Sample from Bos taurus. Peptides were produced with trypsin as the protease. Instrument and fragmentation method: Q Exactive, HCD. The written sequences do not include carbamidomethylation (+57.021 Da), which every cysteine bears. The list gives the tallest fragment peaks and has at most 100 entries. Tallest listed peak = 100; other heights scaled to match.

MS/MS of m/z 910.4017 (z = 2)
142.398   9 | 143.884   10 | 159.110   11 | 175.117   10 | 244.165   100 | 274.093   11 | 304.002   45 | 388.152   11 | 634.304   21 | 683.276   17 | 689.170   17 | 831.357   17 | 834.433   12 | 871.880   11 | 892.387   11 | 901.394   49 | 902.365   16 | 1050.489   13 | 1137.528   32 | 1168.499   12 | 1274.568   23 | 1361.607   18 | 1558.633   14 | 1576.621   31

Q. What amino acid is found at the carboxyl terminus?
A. Lysine (K).

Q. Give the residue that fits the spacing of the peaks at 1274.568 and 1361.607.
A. The match is serine (S): gap 87.039, residue mass 87.032.

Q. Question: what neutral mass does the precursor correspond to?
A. Computed: 1818.789 Da. Method: (m/z − 1.00728) × 2.

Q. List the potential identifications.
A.
  ASNDASHSDTSISSSEPK (99%)

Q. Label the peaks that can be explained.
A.
* 244.165 = y2
* 634.304 = y6
* 834.433 = y8
* 1050.489 = y10
* 1137.528 = y11
* 1274.568 = y12
* 1361.607 = y13
* 831.357 = y16 2+
* 388.152 = b4
* 683.276 = b7
* 1576.621 = b16
* 1168.499 = b12-H2O
* 1558.633 = b16-H2O
* 901.394 = precursor-H2O 2+

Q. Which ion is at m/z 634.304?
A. Ion y6 is the peak at m/z 634.304: the last 6 residues (SSSEPK), charge 1+.